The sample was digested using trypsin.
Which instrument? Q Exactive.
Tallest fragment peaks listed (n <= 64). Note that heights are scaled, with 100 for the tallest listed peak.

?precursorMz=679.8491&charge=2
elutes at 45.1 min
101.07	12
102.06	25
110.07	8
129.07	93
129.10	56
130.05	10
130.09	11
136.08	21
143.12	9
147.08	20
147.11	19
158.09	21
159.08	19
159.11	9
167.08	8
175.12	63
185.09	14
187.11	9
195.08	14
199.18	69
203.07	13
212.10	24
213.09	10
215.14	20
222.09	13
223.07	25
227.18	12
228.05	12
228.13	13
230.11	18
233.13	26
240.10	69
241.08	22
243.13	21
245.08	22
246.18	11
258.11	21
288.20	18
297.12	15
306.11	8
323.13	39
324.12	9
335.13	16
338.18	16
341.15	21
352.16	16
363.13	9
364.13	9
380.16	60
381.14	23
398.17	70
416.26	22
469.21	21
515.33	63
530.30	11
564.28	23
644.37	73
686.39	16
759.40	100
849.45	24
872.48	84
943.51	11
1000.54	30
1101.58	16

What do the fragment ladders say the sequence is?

Precursor m/z = 679.8491, charge = 2+, neutral mass = 1357.684 Da.

Start at 19.018 (water plus a proton) and follow the y series from the C-terminus:
y1 175.12: +156.10 = R
y2 288.20: +113.08 = L/I
y3 416.26: +128.06 = Q
y4 515.33: +99.07 = V
y5 644.37: +129.04 = E
y6 759.40: +115.03 = D
y7 872.48: +113.08 = L/I
y8 943.51: +71.03 = A
y9 1000.54: +57.03 = G
y10 1101.58: +101.04 = T
From the last y ion up to MH+: 257.11 = perhaps A + W, or E + Q (order unknown)

Putting the steps together: <257.11>TGALDEVQLR. This is not a full sequence. L = Leu or Ile.

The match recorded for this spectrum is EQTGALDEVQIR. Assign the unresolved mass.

The gap of 257.11 is EQ, calculated 257.101.
Total: 1357.684 Da calculated, 1357.684 Da from the precursor.

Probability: 0.99
Annotation: immonium Q = 101.07, a1+ = 102.06, internal GA = 129.07, y1-NH3+ = 158.09, internal TG = 159.08, y1+ = 175.12, internal VQ = 228.13, a2+ = 230.11, b2-H2O+ = 240.10, b2-NH3+ = 241.08, internal DE = 245.08, b2+ = 258.11, y2+ = 288.20, b3-H2O+ = 341.15, b4-H2O+ = 398.17, y3+ = 416.26, b5-H2O+ = 469.21, y4+ = 515.33, y5+ = 644.37, y6+ = 759.40, y7+ = 872.48, y8+ = 943.51, y9+ = 1000.54, y10+ = 1101.58